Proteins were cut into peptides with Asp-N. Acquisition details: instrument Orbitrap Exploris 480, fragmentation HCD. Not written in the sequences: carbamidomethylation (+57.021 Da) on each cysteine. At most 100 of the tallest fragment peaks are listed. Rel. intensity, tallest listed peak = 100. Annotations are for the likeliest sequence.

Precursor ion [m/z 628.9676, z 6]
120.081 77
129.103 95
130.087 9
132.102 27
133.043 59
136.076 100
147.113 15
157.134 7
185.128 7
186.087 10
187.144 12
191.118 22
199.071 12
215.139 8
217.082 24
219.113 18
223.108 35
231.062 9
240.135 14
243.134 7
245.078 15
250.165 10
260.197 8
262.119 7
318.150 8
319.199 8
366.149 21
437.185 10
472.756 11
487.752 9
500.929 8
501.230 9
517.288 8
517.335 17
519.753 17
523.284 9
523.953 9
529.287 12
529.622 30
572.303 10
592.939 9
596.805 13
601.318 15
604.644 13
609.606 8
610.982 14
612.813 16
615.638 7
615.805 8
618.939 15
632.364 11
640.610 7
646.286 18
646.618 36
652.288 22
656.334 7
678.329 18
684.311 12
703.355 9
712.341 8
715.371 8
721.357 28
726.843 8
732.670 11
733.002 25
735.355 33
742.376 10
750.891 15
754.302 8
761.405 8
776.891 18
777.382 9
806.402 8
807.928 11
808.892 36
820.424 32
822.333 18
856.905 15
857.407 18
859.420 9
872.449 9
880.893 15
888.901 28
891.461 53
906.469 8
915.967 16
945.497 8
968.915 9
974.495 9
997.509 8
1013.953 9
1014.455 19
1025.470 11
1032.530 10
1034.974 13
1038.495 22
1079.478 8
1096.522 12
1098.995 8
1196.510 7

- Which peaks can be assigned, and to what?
  147.11: y(1); 260.20: y(2); 517.34: y(4); 632.36: y(5); 761.41: y(6); 1096.52: y(9); 612.81: y(10)²⁺; 678.33: y(11)²⁺; 735.36: y(12)²⁺; 808.89: y(13)²⁺; 888.90: y(14)²⁺; 592.94: y(14)³⁺; 1013.95: y(16)²⁺; 245.08: b(2); 501.23: b(4); 859.42: b(7); 715.37: b(12)²⁺; 750.89: b(13)²⁺; 500.93: b(13)³⁺; 129.10: y(1)-H2O; 130.09: y(1)-NH3; 250.17: y(4)-H2O²⁺; 945.50: y(8)-CH4SO; 1032.53: y(9)-CH4SO; 703.36: y(12)-CH4SO²⁺; 726.84: y(12)-NH3²⁺; 776.89: y(13)-CH4SO²⁺; 856.91: y(14)-CH4SO²⁺; 742.38: b(13)-NH3²⁺; 906.47: b(16)-H2O²⁺; 217.08: a(2); 120.08: imm(F); 133.04: imm(C(cam)); 136.08: imm(Y); 857.41: y(14)-CH4SO²⁺+i; 1014.46: y(16)²⁺+i

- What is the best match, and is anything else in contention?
  #1 DEKQKETIQSKNALESYCFNMKSTM[+15.9949]EDEKLK, 0.99

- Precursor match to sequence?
  Calc. m/z 628.9688, error -1.9 ppm.

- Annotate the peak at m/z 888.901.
  Identity of m/z 888.901: y(14)²⁺ - the last 14 residues (CFNMKSTMEDEKLK), charge 2+.

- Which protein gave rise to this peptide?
  Heat shock 70 kDa protein cognate 4 (LOC113506423, A0A7E5WY23), residues 531 to 561; it is shared, with other genes numbering 2.

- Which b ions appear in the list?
  b2, b4, b7, b12 and b13.